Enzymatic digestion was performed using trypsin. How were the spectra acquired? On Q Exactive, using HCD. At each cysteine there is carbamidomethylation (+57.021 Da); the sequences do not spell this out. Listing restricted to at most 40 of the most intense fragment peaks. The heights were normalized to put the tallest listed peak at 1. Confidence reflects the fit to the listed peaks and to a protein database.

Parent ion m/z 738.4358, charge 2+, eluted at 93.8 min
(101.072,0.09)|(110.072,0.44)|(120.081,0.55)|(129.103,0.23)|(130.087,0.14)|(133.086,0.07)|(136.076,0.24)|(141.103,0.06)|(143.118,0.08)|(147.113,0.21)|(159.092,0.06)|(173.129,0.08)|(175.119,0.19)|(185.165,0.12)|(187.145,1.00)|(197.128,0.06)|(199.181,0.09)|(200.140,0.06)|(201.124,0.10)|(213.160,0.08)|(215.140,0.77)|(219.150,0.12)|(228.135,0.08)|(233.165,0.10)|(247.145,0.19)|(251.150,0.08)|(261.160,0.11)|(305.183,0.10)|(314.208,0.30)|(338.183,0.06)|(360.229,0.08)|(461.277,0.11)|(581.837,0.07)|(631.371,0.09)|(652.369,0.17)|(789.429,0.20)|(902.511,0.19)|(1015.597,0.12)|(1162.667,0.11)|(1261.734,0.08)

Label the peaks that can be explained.
147.113 (y1), 305.183 (y3), 652.369 (y6), 789.429 (y7), 902.511 (y8), 1015.597 (y9), 1162.667 (y10), 581.837 (y10²⁺), 1261.734 (y11), 631.371 (y11²⁺), 215.140 (b2), 314.208 (b3), 461.277 (b4), 129.103 (y1-H2O), 130.087 (y1-NH3), 200.140 (y2-H2O), 201.124 (y2-NH3), 197.128 (b2-H2O), 187.145 (a2), 185.165 (int(IV-CO)), 213.160 (int(IV)), 219.150 (int(VF-CO)), 233.165 (int(FI-CO)), 247.145 (int(VF)), 251.150 (int(IH)), 261.160 (int(FI)), 338.183 (int(IHS)), 360.229 (int(IVF)), 110.072 (imm(H)), 120.081 (imm(F))

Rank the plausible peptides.
TIVFIIHSFLSAK
Est. probability: 0.99

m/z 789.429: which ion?
The peak at m/z 789.429 comes from y7, that is, the last 7 residues (HSFLSAK), charge 1+.

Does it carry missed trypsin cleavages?
No, none.

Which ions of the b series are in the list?
b2, b3 and b4.